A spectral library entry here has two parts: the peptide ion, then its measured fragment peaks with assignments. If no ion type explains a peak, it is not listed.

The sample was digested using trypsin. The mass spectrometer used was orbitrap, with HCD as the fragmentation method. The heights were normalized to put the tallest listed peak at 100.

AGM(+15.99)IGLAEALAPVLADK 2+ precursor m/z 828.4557
- 129.1021:28 <y1-H2O>
- 147.1127:13 <y1>
- 212.1031:18 <b3-CH4SO>
- 242.1492:13 <internal GLA>
- 276.1011:81 <b3>
- 300.1540:15 <internal LAD>
- 333.1776:22 <y3>
- 382.2066:19 <b5-CH4SO>
- 495.2929:35 <b6-CH4SO>
- 531.2956:18 <a6>
- 559.2938:19 <b6>
- 566.3333:14 <b7-CH4SO>
- 630.3247:14 <b7>
- 642.3804:100 <y6>
- 713.4161:54 <y7>
- 826.5152:32 <y8>
- 897.5406:52 <y9>
- 1026.5853:69 <y10>
- 1097.6202:100 <y11>
- 1267.7261:77 <y13>
- 1380.8136:19 <y14>
Certainty: 99%

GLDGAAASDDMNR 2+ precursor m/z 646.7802
- 143.1180:43 <a2>
- 171.1127:34 <b2>
- 175.1196:22 <y1>
- 258.1446:77 <a3>
- 535.2292:20 <y4>
- 737.2869:58 <y6>
- 808.3254:77 <y7>
- 879.3600:100 <y8>
- 1007.4156:34 <y10>
- 1122.4574:37 <y11>
Certainty: 99%